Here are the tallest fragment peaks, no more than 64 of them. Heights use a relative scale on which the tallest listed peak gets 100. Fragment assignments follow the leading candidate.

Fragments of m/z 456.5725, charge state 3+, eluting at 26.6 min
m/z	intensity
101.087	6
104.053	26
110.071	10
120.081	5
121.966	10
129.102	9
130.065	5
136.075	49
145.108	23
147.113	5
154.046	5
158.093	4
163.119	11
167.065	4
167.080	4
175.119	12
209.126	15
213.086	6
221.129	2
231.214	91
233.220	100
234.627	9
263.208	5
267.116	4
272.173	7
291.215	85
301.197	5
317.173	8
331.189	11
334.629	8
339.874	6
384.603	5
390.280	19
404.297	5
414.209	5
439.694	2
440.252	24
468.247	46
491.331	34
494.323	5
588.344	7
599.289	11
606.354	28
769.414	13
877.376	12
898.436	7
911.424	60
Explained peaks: y1 +K(itraq4) = 291.215, y2 +V = 390.280, y3 +T = 491.331, y4 +D = 606.354, y5 +Y = 769.414, b1 +(itraq4)-W = 331.189, b2 +H = 468.247, b2^2 = 234.627, b3 +M = 599.289, b5 +YD = 877.376, y4-18 = 588.344, a2 = 440.252, M immonium = 104.053, H immonium = 110.071, Y immonium = 136.075, intact tag = 145.108
Peptide: (itraq4)-WHMYDTVK(itraq4)
Conf.: 0.99
Modified residues: an iTRAQ 4-plex tag on the N-terminus and an iTRAQ 4-plex tag on K8
Calculated monoisotopic mass: 1366.6947 Da
Mass error: +0.7 ppm
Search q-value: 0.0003
Neutral mass: 1366.696 Da

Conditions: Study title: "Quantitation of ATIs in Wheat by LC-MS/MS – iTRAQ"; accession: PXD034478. The study's record names Triticum aestivum and Triticum turgidum subsp. durum. Conditions of this sample: material: wholemeal flour (grain); extract: total extractable protein (50% 1-propanol, Tris-HCl, DTT), tryptic peptides; itraq mix: control cultivar (114, 116) and ATI-silenced line (115, 117). Digested with trypsin. The instrument was Q Exactive HF.